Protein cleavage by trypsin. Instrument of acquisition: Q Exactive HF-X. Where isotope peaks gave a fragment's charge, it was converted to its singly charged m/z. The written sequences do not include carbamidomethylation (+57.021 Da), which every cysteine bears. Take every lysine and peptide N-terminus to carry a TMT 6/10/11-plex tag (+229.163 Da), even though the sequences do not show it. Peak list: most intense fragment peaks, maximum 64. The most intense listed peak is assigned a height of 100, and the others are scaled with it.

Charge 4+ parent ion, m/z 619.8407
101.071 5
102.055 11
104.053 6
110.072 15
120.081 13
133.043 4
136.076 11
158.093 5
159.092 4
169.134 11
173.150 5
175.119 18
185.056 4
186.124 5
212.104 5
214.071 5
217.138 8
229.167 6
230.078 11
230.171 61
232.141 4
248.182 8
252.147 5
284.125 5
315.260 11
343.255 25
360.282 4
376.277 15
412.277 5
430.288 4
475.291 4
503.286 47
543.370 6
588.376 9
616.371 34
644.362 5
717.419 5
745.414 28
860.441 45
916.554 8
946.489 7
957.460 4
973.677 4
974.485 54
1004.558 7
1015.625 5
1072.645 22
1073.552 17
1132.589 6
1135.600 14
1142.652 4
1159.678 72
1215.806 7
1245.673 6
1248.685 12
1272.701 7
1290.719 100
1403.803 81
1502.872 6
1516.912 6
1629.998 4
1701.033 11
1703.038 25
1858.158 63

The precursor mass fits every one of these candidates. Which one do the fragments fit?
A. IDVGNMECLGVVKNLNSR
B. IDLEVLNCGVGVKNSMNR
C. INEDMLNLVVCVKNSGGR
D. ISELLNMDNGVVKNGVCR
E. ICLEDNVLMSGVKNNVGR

E fits best.

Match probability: 0.99
Fragment annotation:
y10: 1290.72
y11: 1403.80
y9: 1159.68
whole tag: 230.17
b6: 974.49
b2: 503.29
b5: 860.44
b3: 616.37
b4: 745.41
b1: 343.26
y8: 1072.65
y1: 175.12
b7: 1073.55
internal DN: 230.08
immonium E: 102.06
a1: 315.26
a3: 588.38
y6: 916.55
y10-H2O: 1272.70
a6: 946.49
y12: 1502.87
immonium M: 104.05
y7: 1015.63
a4: 717.42
y1-NH3: 158.09
y2: 232.14
y9-NH3: 1142.65
a2: 475.29
immonium C(cam): 133.04
b6-NH3: 957.46